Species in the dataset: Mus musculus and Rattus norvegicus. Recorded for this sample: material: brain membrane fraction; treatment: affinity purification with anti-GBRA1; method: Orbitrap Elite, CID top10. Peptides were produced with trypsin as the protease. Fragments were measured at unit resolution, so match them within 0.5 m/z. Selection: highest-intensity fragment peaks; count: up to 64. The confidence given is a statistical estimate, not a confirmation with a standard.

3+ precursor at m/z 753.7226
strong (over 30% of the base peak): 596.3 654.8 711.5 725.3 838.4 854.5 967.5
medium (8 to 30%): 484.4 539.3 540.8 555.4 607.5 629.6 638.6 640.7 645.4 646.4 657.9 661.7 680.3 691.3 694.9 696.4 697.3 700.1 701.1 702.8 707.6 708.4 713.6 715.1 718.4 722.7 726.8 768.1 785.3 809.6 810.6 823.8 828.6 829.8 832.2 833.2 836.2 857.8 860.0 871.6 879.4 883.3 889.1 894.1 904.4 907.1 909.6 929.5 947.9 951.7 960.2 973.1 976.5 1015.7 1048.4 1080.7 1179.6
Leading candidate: [Carbamidomethyl]-VPEGDVTVILNNLLEGYDNK - long shot; else VPEGD[Carbamidomethyl]VTVILNNLLEGYDNK - long shot; else VPE[Carbamidomethyl]GDVTVILNNLLEGYDNK - long shot
The fragments leave the site open.
Neutral mass: 2258.146 Da
Interpreted peaks (top candidate): 539.3 = y_4, 540.8 = b_10^2, 596.3 = y_5, 654.8 = b_12^2, 711.5 = b_13^2, 725.3 = y_6, 768.1 = b_14^2, 838.4 = y_7, 854.5 = b_8, 967.5 = b_9, 1080.7 = b_10, 1179.6 = y_10